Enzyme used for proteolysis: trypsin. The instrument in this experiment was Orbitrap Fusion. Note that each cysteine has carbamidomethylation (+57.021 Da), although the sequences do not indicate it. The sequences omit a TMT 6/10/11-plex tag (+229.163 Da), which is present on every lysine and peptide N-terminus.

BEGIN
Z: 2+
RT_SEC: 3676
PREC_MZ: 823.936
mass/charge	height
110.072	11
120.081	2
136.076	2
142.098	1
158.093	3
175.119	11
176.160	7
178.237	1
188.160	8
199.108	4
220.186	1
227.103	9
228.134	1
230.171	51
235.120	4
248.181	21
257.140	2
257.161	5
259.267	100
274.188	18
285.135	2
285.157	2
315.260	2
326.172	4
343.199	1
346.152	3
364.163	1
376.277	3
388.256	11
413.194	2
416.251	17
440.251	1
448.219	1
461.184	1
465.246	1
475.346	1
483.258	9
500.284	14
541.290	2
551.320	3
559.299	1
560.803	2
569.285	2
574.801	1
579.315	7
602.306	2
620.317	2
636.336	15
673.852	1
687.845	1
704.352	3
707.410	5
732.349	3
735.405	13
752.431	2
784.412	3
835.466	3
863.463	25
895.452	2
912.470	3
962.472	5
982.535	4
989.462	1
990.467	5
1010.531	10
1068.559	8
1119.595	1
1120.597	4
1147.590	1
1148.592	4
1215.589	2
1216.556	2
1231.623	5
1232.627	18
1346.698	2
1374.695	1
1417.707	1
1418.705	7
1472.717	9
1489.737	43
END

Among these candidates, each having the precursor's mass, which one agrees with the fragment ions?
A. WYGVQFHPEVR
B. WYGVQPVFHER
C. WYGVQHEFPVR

A, WYGVQFHPEVR.

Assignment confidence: 99%
Ions assigned:
immonium H 110.072
immonium F 120.081
immonium Y 136.076
y1-NH3 158.093
y1 175.119
whole tag 230.171
y2-NH3 257.161
y2 274.188
int. GVQ 285.157
int. PEV 326.172
int. HPE-H2O 346.152
int. HPE 364.163
a1 388.256
int. QFH 413.194
b1 416.251
int. YGVQ 448.219
y4-NH3 483.258
y4 500.284
a2 551.320
b2 579.315
y5-NH3 620.317
b3 636.336
a4 707.410
b4 735.405
y6 784.412
a5 835.466
b5 863.463
y7-NH3 895.452
y7 912.470
a6 982.535
b6 1010.531
y9 1068.559
a7 1119.595
b7 1147.590
y10 1231.623